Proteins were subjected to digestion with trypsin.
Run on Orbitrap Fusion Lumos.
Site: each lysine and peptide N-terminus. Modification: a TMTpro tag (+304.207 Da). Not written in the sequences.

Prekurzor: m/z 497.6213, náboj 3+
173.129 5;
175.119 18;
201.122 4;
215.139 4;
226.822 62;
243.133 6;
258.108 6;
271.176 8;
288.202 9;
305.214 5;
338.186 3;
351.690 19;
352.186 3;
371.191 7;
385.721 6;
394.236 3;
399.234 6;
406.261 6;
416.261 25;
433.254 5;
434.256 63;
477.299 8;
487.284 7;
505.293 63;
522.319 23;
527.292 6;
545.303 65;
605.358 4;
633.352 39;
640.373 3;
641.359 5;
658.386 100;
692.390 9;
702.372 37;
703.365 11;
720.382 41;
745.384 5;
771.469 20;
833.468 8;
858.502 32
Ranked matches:
1) EAQSLLEQIR: 99%
Modifications: only the fixed ones; Precursor mass error: -0.3 ppm; Share of listed intensity explained: 82%; Bonds covered: 9 of 9; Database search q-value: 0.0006; Residues whose order the peaks leave open: none
Explained peaks:
173.129 5 [internal-SL-CO];
175.119 18 [y1];
201.122 4 [internal-SL];
215.139 4 [internal-LE-CO];
226.822 62 [n/a];
243.133 6 [internal-LE];
258.108 6 [internal-EQ];
271.176 8 [y2-NH3];
288.202 9 [y2];
305.214 5 [cleaved tag];
338.186 3 [n/a];
351.690 19 [n/a];
352.186 3 [n/a];
371.191 7 [internal-LEQ];
385.721 6 [n/a];
394.236 3 [n/a];
399.234 6 [y3-NH3];
406.261 6 [a1];
416.261 25 [y3];
433.254 5 [n/a];
434.256 63 [b1];
477.299 8 [a2];
487.284 7 [b2-H2O];
505.293 63 [b2];
522.319 23 [n/a];
527.292 6 [y4-H2O];
545.303 65 [y4];
605.358 4 [a3];
633.352 39 [b3];
640.373 3 [y5-H2O];
641.359 5 [y5-NH3];
658.386 100 [y5];
692.390 9 [a4];
702.372 37 [b4-H2O];
703.365 11 [n/a];
720.382 41 [b4];
745.384 5 [n/a];
771.469 20 [y6];
833.468 8 [b5];
858.502 32 [y7]